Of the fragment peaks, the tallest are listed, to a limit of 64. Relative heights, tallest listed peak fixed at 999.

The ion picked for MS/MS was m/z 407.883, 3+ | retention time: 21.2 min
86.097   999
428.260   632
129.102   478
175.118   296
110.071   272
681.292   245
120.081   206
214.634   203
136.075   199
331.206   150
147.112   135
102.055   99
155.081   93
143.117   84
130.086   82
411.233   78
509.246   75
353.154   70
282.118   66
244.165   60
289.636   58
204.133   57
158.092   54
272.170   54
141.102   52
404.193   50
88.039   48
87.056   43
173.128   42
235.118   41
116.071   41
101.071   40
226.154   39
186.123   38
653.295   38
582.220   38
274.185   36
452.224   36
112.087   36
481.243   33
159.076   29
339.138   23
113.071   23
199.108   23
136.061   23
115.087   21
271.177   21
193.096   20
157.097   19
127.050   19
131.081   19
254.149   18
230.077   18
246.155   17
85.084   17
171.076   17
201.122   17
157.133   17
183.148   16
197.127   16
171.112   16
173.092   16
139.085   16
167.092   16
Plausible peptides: no confident match

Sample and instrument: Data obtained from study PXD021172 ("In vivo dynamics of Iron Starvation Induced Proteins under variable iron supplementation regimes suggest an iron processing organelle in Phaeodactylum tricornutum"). The sample was obtained from Phaeodactylum tricornutum. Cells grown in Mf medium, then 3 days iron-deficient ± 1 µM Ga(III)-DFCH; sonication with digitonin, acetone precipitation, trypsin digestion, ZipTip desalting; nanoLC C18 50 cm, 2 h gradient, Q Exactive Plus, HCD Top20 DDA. The sample: material: cells. Protein digestion was performed with trypsin. Data acquired on Q Exactive Plus.